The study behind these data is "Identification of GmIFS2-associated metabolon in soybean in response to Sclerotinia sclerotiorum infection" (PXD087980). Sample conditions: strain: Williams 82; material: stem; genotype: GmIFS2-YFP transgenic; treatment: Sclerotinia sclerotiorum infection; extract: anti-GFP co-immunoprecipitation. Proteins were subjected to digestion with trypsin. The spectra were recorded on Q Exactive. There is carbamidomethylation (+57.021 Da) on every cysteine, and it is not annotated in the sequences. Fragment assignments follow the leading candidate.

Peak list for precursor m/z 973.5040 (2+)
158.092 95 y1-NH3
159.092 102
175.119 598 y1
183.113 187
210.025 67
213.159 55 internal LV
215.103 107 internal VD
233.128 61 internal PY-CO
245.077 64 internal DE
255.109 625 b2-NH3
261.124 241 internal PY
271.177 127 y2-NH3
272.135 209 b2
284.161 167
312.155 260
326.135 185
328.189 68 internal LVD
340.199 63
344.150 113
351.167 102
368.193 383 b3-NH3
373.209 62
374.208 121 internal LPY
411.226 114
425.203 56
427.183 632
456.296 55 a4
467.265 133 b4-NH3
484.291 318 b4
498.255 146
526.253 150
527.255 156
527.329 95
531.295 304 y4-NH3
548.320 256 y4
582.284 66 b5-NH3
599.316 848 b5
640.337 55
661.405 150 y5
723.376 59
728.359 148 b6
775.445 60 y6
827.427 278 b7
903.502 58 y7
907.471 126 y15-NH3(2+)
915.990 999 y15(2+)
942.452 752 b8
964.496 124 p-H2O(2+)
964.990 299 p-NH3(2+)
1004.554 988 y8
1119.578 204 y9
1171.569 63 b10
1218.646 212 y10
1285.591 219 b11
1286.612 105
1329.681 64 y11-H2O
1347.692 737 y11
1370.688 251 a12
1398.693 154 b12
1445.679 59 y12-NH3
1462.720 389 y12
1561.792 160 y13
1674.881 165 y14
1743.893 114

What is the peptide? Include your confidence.
DRLVDEVDTQNLPYIR (prob. 99%)

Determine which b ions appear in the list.
b2, b4, b5, b6, b7, b8, b10, b11 and b12.